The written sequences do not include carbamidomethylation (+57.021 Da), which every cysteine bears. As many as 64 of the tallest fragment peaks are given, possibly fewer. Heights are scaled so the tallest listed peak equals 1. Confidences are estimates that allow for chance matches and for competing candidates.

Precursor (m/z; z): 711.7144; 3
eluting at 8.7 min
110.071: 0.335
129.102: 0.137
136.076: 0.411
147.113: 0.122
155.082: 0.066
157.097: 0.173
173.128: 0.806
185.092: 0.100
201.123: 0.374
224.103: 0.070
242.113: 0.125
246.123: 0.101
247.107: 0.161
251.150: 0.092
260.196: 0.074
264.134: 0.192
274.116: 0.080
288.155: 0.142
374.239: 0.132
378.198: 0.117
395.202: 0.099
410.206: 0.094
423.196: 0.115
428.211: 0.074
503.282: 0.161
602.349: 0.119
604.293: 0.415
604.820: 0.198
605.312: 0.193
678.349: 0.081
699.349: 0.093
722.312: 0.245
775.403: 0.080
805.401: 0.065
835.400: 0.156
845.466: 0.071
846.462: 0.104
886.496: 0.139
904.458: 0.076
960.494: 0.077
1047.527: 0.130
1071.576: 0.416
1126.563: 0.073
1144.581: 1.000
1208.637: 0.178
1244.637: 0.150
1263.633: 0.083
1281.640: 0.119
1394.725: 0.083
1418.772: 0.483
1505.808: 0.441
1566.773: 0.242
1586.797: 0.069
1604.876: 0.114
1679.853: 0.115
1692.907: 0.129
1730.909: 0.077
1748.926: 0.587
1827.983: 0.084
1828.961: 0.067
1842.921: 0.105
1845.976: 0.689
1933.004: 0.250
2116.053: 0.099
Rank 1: TVSPGSVSPIHGQGQVVENLK (almost certain, 99%)
Formula: C92H153N27O31 | Mass error: -0.6 ppm | Matched intensity: 57% | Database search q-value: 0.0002 | Neutral mass: 2132.121 Da | Order not shown by the fragments: T1-V2, P9-I10, G12-Q13, G14-V16
Fragment assignments: 110.071 -> immonium H; 129.102 -> y1-H2O; 147.113 -> y1; 155.082 -> int. PG; 157.097 -> int. SP-CO; 173.128 -> a2; 185.092 -> int. SP; 201.123 -> b2; 224.103 -> int. SPG-H2O; 242.113 -> int. SPG; 251.150 -> int. IH; 260.196 -> y2; 288.155 -> b3; 374.239 -> y3; 428.211 -> int. PGSVS; 503.282 -> y4; 602.349 -> y5; 604.820 -> y11 2+; 846.462 -> y16 2+; 886.496 -> y8; 1071.576 -> y10; 1208.637 -> y11; 1418.772 -> y13; 1505.808 -> y14; 1604.876 -> y15; 1730.909 -> y17-H2O; 1748.926 -> y17; 1827.983 -> y18-H2O; 1828.961 -> y18-NH3; 1845.976 -> y18; 1933.004 -> y19

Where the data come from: The digest was prepared with trypsin. Analysis was carried out on Orbitrap Fusion Lumos.